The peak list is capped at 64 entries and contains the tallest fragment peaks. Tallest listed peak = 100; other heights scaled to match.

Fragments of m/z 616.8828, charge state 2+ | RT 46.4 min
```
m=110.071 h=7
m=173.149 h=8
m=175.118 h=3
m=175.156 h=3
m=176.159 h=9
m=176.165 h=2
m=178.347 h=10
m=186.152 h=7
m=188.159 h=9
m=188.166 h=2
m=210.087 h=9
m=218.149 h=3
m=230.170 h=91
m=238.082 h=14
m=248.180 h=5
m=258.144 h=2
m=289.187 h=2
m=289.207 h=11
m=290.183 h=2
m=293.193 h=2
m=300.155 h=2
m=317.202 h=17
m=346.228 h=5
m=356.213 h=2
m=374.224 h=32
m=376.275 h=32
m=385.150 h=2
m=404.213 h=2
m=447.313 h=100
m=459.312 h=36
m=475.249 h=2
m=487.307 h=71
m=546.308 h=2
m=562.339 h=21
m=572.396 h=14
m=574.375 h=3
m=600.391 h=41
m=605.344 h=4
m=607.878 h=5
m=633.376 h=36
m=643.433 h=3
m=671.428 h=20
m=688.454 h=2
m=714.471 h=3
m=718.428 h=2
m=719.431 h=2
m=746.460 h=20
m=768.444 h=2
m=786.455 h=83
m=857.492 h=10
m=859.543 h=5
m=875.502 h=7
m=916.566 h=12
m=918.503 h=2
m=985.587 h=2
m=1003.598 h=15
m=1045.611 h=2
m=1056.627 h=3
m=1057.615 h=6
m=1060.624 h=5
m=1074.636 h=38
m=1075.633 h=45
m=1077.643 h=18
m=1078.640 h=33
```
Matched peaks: 230.170 [intact tag]; 289.207 [a1+]; 300.155 [internal-IAD]; 317.202 [b1+]; 346.228 [a2+]; 356.213 [b2-H2O+]; 374.224 [b2+]; 376.275 [y1+]; 447.313 [y2+]; 459.312 [a3+]; 487.307 [b3+]; 562.339 [y3+]; 572.396 [a4+]; 600.391 [b4+]; 607.878 [prec-H2O++]; 633.376 [y4+]; 643.433 [a5+]; 671.428 [b5+]; 746.460 [y5+]; 768.444 [b6-H2O+]; 786.455 [b6+]; 857.492 [b7+]; 859.543 [y6+]; 916.566 [y7+]
Possible peptides:
#1 [TMT6plex]-SGLIADAK[TMT6plex] 99%
PTMs: a TMT 6/10/11-plex tag on the N-terminus and a TMT 6/10/11-plex tag on K8
Formula: C49[13C]8H99N11[15N]2O16
Theoretical neutral mass: 1231.7542 Da
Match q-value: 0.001
Measured neutral mass: 1231.751 Da
Termini: one end was not made by the enzyme
Residues the ladder does not order: none

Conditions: The study covers Homo sapiens and Mus musculus. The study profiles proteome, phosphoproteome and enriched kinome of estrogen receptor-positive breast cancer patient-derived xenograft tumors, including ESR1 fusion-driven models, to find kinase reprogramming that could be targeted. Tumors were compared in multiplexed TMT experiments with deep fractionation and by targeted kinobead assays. Conditions of this sample: material: patient-derived xenograft tumor; clinical group: ER-positive breast cancer; fraction: 05. Peptides were produced with trypsin as the protease. Instrument used: LTQ Orbitrap. Fragmentation used: HCD.